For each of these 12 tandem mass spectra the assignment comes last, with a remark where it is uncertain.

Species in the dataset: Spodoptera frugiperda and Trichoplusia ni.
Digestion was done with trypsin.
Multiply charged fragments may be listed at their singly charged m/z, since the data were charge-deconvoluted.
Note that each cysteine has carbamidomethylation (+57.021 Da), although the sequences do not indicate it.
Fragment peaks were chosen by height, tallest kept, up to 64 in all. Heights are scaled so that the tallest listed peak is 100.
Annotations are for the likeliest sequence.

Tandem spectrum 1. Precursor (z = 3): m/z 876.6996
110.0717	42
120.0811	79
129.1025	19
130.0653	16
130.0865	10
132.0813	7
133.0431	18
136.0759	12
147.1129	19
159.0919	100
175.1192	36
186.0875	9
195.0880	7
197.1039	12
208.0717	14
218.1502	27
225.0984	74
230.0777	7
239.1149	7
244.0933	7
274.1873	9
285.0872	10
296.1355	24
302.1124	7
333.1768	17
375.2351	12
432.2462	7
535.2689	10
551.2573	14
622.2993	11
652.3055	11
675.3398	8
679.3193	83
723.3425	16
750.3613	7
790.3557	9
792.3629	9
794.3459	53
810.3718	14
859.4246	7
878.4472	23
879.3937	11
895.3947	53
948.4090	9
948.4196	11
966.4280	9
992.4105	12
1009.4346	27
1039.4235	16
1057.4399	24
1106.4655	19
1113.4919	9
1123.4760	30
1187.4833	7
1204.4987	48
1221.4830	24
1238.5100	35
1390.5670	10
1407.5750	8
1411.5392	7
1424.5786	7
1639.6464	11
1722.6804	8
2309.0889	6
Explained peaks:
175.1192	y1
274.1873	y2
375.2351	y3
535.2689	y4
622.2993	y5
679.3193	y6
794.3459	y7
895.3947	y8
1009.4346	y9
1123.4760	y10
1238.5100	y11
1424.5786	y12
1039.4235	y18 2+
244.0933	b3
551.2573	b6
652.3055	b7
723.3425	b8
810.3718	b9
1057.4399	b11
1204.4987	b12
1390.5670	b13
992.4105	y9-NH3
1106.4655	y10-NH3
1221.4830	y11-NH3
1407.5750	y12-NH3
792.3629	b9-H2O
879.3937	b10-H2O
1187.4833	b12-NH3
186.0875	int. GAG
230.0777	int. DN
239.1149	int. HT
302.1124	int. WD
110.0717	immonium H
120.0811	immonium F
133.0431	immonium C(cam)
159.0919	immonium W
First choice: N[+0.9840]GAGLHTASSCFWDNNTDGSCTVR [very likely, 95%]

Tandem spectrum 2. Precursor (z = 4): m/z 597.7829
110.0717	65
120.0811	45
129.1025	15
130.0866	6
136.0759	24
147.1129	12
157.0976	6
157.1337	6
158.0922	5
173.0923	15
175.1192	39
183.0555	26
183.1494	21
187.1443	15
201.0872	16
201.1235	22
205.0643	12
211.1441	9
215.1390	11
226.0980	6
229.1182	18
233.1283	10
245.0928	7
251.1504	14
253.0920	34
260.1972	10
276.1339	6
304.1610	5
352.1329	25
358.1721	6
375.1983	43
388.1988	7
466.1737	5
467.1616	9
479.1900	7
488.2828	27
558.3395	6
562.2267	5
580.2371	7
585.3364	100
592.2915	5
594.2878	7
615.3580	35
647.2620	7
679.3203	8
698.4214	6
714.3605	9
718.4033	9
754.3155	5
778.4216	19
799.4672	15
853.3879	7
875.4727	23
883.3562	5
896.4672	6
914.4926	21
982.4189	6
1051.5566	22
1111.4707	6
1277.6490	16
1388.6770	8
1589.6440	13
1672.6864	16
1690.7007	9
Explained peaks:
175.1192	y1
304.1610	y2
375.1983	y3
488.2828	y4
585.3364	y5
698.4214	y6
799.4672	y7
914.4926	y8
1051.5566	y9
1277.6490	y11
229.1182	b2
594.2878	b5
158.0922	y1-NH3
358.1721	y3-NH3
1388.6770	y12-H2O
201.1235	a2
173.0923	int. AE-CO
183.1494	int. LP-CO
187.1443	int. TL-CO
201.0872	int. AE
211.1441	int. LP
215.1390	int. TL
251.1504	int. LH
253.0920	int. HD
479.1900	int. PEHD
580.2371	int. PEHDT
110.0717	immonium H
First choice: VELHDWAEEPEHDTLPIAER via the M+2 peak [very likely, 90%]

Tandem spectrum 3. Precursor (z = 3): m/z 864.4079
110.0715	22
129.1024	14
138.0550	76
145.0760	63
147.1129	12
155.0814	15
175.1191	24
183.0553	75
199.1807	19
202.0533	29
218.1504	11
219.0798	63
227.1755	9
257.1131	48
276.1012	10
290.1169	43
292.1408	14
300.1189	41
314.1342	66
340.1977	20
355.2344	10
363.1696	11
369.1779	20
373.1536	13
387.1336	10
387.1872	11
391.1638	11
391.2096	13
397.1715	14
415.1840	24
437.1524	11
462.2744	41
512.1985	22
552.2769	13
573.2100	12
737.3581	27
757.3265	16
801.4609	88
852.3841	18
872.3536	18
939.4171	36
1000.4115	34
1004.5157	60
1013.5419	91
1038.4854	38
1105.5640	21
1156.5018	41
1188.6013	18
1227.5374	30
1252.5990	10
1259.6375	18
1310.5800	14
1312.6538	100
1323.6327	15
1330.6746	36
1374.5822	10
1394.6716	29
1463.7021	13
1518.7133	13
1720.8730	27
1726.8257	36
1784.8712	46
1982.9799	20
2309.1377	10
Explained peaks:
175.1191	y1
1004.5157	y8
1105.5640	y9
1252.5990	y10
1323.6327	y11
1394.6716	y12
1784.8712	y16
1982.9799	y18
437.1524	b4
391.2096	y3-H2O
1188.6013	y10-CH4SO
1259.6375	y11-CH4SO
1330.6746	y12-CH4SO
1720.8730	y16-CH4SO
110.0715	immonium H
First choice: AMAM[+31.9898]ATPTPGHVAAM[+15.9949]TPEQLQAYR [long shot, 25%] / AM[+31.9898]AMATPTPGHVAAM[+15.9949]TPEQLQAYR [long shot, 10%]

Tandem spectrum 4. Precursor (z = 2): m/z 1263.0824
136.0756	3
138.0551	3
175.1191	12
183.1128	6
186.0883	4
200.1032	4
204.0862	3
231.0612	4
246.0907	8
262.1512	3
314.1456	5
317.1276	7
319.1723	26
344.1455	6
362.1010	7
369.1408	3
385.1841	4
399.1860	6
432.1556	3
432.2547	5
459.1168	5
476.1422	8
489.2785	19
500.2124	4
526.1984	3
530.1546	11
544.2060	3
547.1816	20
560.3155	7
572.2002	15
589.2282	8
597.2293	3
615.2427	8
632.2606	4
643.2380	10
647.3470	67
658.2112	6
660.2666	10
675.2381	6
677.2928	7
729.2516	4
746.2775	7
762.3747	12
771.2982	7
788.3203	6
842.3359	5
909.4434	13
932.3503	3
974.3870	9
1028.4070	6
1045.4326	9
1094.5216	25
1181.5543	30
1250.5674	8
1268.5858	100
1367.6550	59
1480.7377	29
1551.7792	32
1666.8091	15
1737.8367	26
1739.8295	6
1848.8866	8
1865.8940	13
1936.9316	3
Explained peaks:
175.1191	y1
262.1512	y2
319.1723	y3
432.2547	y4
489.2785	y5
560.3155	y6
647.3470	y7
762.3747	y8
909.4434	y9
1094.5216	y11
1181.5543	y12
1268.5858	y13
1367.6550	y14
1480.7377	y15
1551.7792	y16
1666.8091	y17
1737.8367	y18
1865.8940	y19
1936.9316	y20
344.1455	b3
589.2282	b5
660.2666	b6
788.3203	b7
974.3870	b9
1045.4326	b10
1250.5674	y13-H2O
1848.8866	y19-NH3
572.2002	b5-NH3
643.2380	b6-NH3
771.2982	b7-NH3
842.3359	b8-NH3
1028.4070	b10-NH3
186.0883	int. NA
200.1032	int. AQ
231.0612	int. N[+0.9840]D
246.0907	int. MN
314.1456	int. NAQ
317.1276	int. MNA
362.1010	int. N[+0.9840]DM
385.1841	int. NAQA
432.1556	int. DMNA
476.1422	int. N[+0.9840]DMN
First choice: IN[+0.9840]DMNAQADALVSSGQFDSAGIGSR [very likely, 95%]

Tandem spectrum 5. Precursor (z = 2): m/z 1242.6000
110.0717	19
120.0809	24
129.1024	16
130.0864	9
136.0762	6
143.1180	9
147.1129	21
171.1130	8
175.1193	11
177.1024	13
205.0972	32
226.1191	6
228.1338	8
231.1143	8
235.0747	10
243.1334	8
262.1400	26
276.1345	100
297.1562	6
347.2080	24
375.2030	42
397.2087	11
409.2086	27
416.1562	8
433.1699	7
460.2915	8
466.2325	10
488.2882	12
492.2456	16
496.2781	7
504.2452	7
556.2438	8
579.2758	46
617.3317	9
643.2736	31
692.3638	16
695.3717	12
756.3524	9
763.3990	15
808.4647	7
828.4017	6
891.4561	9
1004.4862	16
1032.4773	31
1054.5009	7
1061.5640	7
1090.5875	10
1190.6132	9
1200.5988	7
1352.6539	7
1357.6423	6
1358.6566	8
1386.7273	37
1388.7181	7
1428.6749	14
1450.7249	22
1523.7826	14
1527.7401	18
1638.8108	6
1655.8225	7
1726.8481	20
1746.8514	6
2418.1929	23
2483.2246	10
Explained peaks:
147.1129	y1
262.1400	y2
409.2086	y3
556.2438	y4
643.2736	y5
756.3524	y6
1450.7249	y13
1054.5009	y18 2+
205.0972	b2
276.1345	b3
375.2030	b4
488.2882	b5
617.3317	b6
1032.4773	b9
1357.6423	b12
1428.6749	b13
1527.7401	b14
1655.8225	b15
828.4017	b15 2+
1726.8481	b16
129.1024	y1-H2O
130.0864	y1-NH3
492.2456	y4-CH4SO
579.2758	y5-CH4SO
692.3638	y6-CH4SO
763.3990	y7-CH4SO
891.4561	y8-CH4SO
1061.5640	y10-CH4SO
1190.6132	y11-CH4SO
1386.7273	y13-CH4SO
1523.7826	y14-CH4SO
1638.8108	y15-CH4SO
177.1024	a2
347.2080	a4
460.2915	a5
1004.4862	a9
143.1180	int. AV-CO
171.1130	int. AV
228.1338	int. VQ
235.0747	int. SM[+15.9949]
243.1334	int. IE
397.2087	int. PVEA
416.1562	int. YDH
496.2781	int. PVEAV
110.0717	immonium H
120.0809	immonium F
136.0762	immonium Y
1358.6566	b12 13C
First choice: GFAVIEYDHPVEAVQAISM[+15.9949]FDK via the M+2 peak [near certain, 99%]

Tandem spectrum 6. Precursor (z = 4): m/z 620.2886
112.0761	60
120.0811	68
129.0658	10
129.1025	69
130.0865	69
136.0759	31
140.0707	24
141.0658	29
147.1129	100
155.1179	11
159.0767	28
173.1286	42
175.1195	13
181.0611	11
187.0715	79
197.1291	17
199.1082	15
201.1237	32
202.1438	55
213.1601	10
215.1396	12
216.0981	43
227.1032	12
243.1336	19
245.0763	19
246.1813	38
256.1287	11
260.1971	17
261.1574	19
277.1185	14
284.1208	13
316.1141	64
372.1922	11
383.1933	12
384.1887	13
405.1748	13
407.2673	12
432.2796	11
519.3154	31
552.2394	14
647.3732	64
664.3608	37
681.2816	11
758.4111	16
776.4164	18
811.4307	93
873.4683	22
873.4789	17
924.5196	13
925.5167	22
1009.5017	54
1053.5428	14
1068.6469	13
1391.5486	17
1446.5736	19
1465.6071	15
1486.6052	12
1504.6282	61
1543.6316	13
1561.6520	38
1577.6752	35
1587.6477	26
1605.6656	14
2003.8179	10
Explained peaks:
147.1129	y1
246.1813	y2
173.1286	y3 2+
432.2796	y4
519.3154	y5
647.3732	y7
776.4164	y8
873.4683	y9
201.1237	b2
1504.6282	b12
1605.6656	b13
129.1025	y1-H2O
130.0865	y1-NH3
758.4111	y8-H2O
1486.6052	b12-H2O
1577.6752	a13
216.0981	int. GAS
405.1748	int. QEF
120.0811	immonium F
136.0759	immonium Y
First choice: LSQIDDLYQEFNTPEGASSVVK + a calcium ion in place of two protons (+37.947 Da) (site open) [toss-up, 40%]

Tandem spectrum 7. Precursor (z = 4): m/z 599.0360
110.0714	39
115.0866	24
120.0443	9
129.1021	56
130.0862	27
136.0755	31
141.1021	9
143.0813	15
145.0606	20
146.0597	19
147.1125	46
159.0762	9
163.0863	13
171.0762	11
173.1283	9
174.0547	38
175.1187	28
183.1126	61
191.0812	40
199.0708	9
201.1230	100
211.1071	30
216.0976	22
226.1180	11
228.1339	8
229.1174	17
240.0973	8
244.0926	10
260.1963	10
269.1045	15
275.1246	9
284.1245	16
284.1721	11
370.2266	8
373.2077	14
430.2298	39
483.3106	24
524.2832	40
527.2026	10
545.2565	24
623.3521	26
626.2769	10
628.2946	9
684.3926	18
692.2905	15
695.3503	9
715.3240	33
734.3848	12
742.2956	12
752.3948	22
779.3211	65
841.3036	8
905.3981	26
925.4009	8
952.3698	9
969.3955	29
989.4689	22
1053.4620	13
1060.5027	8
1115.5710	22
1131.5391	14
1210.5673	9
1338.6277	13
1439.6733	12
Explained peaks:
147.1125	y1
284.1721	y2
695.3503	y5
925.4009	y7
1210.5673	y10
1338.6277	y12
1439.6733	y13
145.0606	b2
216.0976	b3
742.2956	b9
129.1021	y1-H2O
130.0862	y1-NH3
110.0714	immonium H
First choice: SGAPAN[+0.9840]GGEVLTGATAIDDHHHHK [likely, 80%]

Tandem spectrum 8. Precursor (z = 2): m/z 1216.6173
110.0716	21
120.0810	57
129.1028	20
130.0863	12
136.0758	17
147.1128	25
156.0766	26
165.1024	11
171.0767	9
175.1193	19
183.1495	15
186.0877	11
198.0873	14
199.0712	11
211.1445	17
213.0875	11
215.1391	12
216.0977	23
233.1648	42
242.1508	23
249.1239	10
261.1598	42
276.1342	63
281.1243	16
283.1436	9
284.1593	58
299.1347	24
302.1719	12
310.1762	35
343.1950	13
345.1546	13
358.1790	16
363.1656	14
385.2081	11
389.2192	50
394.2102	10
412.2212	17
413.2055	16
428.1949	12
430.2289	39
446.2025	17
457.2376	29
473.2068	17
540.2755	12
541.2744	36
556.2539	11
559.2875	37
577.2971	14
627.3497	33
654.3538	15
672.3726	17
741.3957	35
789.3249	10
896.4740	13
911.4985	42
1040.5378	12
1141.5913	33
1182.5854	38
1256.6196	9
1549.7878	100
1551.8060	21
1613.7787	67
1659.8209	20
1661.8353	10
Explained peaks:
147.1128	y1
310.1762	y2
457.2376	y3
627.3497	y5
741.3957	y6
911.4985	y8
1040.5378	y9
1141.5913	y10
1256.6196	y11
1613.7787	y14
261.1598	b2
389.2192	b3
577.2971	b5
129.1028	y1-H2O
130.0863	y1-NH3
1549.7878	y14-CH4SO
559.2875	b5-H2O
672.3726	b6-H2O
233.1648	a2
284.1593	int. STL-H2O
302.1719	int. STL
343.1950	int. TLQ
345.1546	int. FQS-H2O
358.1790	int. PLM[+15.9949]
363.1656	int. FQS
430.2289	int. QSTL
473.2068	int. PLM[+15.9949]D
120.0810	immonium F
136.0758	immonium Y
First choice: IFQSTLQPLM[+15.9949]DTEGLNGLFYK via the M+1 peak [near certain, 98%]

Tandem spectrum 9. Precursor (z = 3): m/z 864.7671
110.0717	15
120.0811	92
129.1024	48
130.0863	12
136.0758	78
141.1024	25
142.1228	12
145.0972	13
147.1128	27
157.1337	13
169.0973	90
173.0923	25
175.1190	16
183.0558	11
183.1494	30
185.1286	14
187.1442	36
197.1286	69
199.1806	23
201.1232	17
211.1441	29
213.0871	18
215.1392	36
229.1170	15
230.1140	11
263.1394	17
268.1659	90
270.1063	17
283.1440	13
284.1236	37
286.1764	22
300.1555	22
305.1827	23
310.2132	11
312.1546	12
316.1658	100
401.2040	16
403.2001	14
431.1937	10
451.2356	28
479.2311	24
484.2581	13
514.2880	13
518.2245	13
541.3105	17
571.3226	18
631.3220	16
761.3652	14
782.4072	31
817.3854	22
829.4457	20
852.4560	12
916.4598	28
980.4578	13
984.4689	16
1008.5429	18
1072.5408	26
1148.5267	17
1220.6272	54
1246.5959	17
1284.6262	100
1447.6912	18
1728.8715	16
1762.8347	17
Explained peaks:
147.1128	y1
305.1827	y3
541.3105	y5
817.3854	y7
916.4598	y8
1072.5408	y10
1284.6262	y12
1447.6912	y13
1762.8347	y16
215.1392	b2
286.1764	b3
514.2880	b5
829.4457	b8
129.1024	y1-H2O
130.0863	y1-NH3
201.1232	y2-NH3
852.4560	y8-CH4SO
1008.5429	y10-CH4SO
1220.6272	y12-CH4SO
197.1286	b2-H2O
268.1659	b3-H2O
187.1442	a2
141.1024	int. PA-CO
145.0972	int. TA-CO
157.1337	int. AL-CO
169.0973	int. PA
173.0923	int. TA
185.1286	int. AL
213.0871	int. DP
229.1170	int. LD
270.1063	int. PDG
284.1236	int. DPA
300.1555	int. ALD
316.1658	int. PAF
401.2040	int. TALD
403.2001	int. GVVM[+15.9949]
431.1937	int. DPAF
479.2311	int. PAFY
484.2581	int. PAFPA
631.3220	int. PAFPAF
110.0717	immonium H
120.0811	immonium F
136.0758	immonium Y
First choice: LTALDPAFPAFYPDGVVM[+15.9949]EHVSAK via the M+1 peak [near certain, 99%]

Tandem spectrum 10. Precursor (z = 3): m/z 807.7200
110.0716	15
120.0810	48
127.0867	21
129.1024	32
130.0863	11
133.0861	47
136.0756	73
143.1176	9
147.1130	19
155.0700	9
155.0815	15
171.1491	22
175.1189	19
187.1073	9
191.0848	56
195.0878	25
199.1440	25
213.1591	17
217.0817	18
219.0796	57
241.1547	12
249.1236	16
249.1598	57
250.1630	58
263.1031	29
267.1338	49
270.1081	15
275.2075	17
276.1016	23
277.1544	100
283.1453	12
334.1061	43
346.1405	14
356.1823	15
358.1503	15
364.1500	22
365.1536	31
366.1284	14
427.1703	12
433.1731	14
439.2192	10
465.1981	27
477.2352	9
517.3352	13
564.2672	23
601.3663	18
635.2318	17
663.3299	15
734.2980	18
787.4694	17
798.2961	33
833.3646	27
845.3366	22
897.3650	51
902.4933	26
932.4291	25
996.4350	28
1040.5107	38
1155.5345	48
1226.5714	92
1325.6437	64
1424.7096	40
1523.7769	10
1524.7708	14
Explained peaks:
147.1130	y1
275.2075	y2
517.3352	y4
1040.5107	y8
1155.5345	y9
1226.5714	y10
1325.6437	y11
663.3299	y11 2+
1424.7096	y12
1523.7769	y13
219.0796	b2
334.1061	b3
433.1731	b4
635.2318	b6
798.2961	b7
897.3650	b8
996.4350	b9
129.1024	y1-H2O
130.0863	y1-NH3
250.1630	y4-H2O 2+
155.0815	b2-CH4SO
270.1081	b3-CH4SO
734.2980	b7-CH4SO
833.3646	b8-CH4SO
932.4291	b9-CH4SO
191.0848	a2
171.1491	int. VV-CO
187.1073	int. VS
199.1440	int. VV
366.1284	int. SDY
465.1981	int. VSDY
477.2352	int. DYVV
120.0810	immonium F
136.0756	immonium Y
1524.7708	y13 13C
First choice: M[+15.9949]ADVSDYVVVVADSCFEEIKK via the M+1 peak [near certain, 99%]

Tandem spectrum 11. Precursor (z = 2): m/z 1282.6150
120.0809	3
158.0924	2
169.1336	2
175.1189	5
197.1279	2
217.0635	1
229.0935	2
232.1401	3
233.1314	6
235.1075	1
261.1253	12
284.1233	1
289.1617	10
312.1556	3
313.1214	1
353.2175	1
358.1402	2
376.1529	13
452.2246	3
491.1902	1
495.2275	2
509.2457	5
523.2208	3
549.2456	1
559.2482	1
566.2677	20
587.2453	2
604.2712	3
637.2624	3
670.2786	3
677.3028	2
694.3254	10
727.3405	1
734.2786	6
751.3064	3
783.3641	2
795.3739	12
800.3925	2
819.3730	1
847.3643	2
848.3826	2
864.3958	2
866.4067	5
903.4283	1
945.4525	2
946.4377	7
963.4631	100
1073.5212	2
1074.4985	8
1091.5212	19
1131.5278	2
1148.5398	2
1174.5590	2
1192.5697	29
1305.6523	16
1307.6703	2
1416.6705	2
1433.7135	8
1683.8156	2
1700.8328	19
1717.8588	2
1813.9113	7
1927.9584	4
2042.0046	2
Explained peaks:
175.1189	y1
232.1401	y2
289.1617	y3
452.2246	y4
509.2457	y5
566.2677	y6
694.3254	y7
795.3739	y8
866.4067	y9
963.4631	y10
1091.5212	y11
1192.5697	y12
1305.6523	y13
1433.7135	y14
1700.8328	y17
1813.9113	y18
1927.9584	y19
2042.0046	y20
261.1253	b2
376.1529	b3
523.2208	b4
637.2624	b5
751.3064	b6
864.3958	b7
158.0924	y1-NH3
549.2456	y6-NH3
677.3028	y7-NH3
945.4525	y10-H2O
946.4377	y10-NH3
1074.4985	y11-NH3
1174.5590	y12-H2O
1683.8156	y17-NH3
197.1279	b2-CH4SO
312.1556	b3-CH4SO
358.1402	b3-H2O
734.2786	b6-NH3
800.3925	b7-CH4SO
847.3643	b7-NH3
233.1314	a2
495.2275	a4
229.0935	int. NN
491.1902	int. DFNN
120.0809	immonium F
First choice: M[+15.9949]LDFNNIN[-17.0265]GLQLTQPATQGGYGGR [likely, 65%] / M[+15.9949]LDFNNINGLQ[-17.0265]LTQPATQGGYGGR [long shot, 5%]

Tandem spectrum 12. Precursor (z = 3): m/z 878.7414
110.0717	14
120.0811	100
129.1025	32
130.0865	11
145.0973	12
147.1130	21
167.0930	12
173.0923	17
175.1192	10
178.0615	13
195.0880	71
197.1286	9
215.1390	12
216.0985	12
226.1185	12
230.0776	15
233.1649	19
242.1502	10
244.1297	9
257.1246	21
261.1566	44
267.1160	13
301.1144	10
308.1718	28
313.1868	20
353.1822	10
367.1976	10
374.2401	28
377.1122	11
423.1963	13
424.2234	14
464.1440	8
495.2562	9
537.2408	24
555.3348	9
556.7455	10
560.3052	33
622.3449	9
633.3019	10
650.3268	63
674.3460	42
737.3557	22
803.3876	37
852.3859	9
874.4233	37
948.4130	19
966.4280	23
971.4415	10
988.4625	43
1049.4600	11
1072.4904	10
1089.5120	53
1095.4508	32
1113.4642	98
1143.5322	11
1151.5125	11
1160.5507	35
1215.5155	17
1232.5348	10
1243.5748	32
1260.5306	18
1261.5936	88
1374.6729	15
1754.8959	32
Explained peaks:
147.1130	y1
261.1566	y2
374.2401	y3
560.3052	y5
674.3460	y6
803.3876	y7
874.4233	y8
988.4625	y9
1089.5120	y10
1160.5507	y11
1261.5936	y12
1374.6729	y13
195.0880	b2
308.1718	b3
423.1963	b4
537.2408	b5
650.3268	b6
737.3557	b7
852.3859	b8
966.4280	b9
1113.4642	b10
1260.5306	b11
129.1025	y1-H2O
130.0865	y1-NH3
244.1297	y2-NH3
971.4415	y9-NH3
1072.4904	y10-NH3
1143.5322	y11-NH3
1243.5748	y12-H2O
633.3019	b6-NH3
948.4130	b9-H2O
1049.4600	b10-CH4SO
1095.4508	b10-H2O
167.0930	a2
1232.5348	a11
145.0973	int. TA-CO
173.0923	int. TA
197.1286	int. IT-H2O
215.1390	int. IT
216.0985	int. TN
230.0776	int. DN
301.1144	int. ENG
377.1122	int. N[+0.9840]NM[+15.9949]
464.1440	int. SN[+0.9840]NM[+15.9949]
110.0717	immonium H
120.0811	immonium F
First choice: GHLDNISN[+0.9840]NM[+15.9949]FITATNAENGELNK [likely, 80%] / GHLDNISNN[+0.9840]M[+15.9949]FITATNAENGELNK [long shot, 15%]